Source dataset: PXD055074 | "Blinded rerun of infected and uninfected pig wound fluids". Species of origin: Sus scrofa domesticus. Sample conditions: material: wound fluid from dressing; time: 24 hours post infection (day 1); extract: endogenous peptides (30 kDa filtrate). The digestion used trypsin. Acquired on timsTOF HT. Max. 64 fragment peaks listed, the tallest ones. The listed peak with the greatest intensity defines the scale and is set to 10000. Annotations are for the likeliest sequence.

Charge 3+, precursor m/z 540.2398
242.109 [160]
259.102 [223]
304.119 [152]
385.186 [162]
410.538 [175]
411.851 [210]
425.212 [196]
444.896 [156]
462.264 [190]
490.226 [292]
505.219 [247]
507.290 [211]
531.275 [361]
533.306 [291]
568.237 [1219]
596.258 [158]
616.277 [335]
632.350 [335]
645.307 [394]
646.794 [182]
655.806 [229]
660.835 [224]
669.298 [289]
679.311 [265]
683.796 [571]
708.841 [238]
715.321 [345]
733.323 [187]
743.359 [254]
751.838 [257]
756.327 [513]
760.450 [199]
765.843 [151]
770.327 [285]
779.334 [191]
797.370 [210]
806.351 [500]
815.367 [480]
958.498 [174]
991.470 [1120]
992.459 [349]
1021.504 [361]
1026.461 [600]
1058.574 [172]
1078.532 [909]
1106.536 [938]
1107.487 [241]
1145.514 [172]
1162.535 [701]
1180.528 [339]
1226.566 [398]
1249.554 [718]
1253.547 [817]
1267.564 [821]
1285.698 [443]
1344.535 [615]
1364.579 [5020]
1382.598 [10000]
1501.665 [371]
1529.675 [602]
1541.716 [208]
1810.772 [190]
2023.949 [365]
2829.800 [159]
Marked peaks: 815.367 -> b7, 1026.461 -> b10 +PGG, 1180.528 -> b12 +PG, 1267.564 -> b13 +S, 1382.598 -> b14 +D, 1529.675 -> b15 +F, 797.370 -> b7-H2O, 505.219 -> b10-NH3^2, 1162.535 -> b12-H2O, 1249.554 -> b13-H2O, 1364.579 -> b14-H2O, 756.327 -> b15-H2O^2, 1501.665 -> a15
Top candidate: EFDGKTHPGGPGSDFA
Estimated probability: 0.40
Measured neutral mass: 1617.698 Da